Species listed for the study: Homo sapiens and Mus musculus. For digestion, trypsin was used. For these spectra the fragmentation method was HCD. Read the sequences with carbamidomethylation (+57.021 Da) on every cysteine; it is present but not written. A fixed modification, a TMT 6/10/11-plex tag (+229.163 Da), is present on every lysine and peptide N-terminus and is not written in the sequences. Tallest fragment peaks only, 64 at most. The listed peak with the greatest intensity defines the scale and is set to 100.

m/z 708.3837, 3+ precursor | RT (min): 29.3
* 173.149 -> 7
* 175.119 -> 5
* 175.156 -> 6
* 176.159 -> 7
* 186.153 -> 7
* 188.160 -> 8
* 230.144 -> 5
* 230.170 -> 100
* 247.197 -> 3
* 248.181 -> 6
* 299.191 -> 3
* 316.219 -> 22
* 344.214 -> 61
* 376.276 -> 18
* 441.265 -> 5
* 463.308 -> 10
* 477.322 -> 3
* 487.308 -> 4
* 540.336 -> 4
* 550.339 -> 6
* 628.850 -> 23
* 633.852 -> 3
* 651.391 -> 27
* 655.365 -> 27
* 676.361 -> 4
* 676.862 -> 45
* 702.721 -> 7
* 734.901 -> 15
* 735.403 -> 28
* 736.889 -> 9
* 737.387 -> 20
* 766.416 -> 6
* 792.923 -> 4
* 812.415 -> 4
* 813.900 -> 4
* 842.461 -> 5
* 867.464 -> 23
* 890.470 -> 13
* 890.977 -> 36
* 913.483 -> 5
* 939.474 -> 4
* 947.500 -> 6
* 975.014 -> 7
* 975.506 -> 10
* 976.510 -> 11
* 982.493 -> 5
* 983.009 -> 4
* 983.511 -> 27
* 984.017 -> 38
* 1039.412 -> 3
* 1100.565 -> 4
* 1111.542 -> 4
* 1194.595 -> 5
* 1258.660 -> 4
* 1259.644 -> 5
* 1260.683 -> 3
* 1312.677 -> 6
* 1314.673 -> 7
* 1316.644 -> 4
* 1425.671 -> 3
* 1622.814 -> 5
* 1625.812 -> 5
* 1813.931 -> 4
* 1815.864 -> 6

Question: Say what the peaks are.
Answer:
y1 +K: 376.276
y2 +S: 463.308
y3 +S: 550.339
y4 +T: 651.391
y5 +D: 766.416
y6 +T: 867.464
y7 +D: 982.493
y8 +E: 1111.542
y9^2 +K: 734.901
y12^2 +PVD: 890.470
b1 +N: 344.214
b2 +P: 441.265
b3 +V: 540.336
b4 +D: 655.365
b7^2 +KED: 628.850
b9^2 +TD: 736.889
a1: 316.219
precursor-17^3: 702.721
PVDKED internal: 913.483
whole tag: 230.170

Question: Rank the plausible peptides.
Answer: NPVDKEDTDTSSK - almost certain

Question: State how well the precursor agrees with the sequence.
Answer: The theoretical m/z is 708.3860, which gives an error of -3.3 ppm.

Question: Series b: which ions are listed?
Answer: b1, b2, b3, b4, b7 and b9.

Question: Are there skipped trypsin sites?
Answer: Number missed: 1, directly after K5.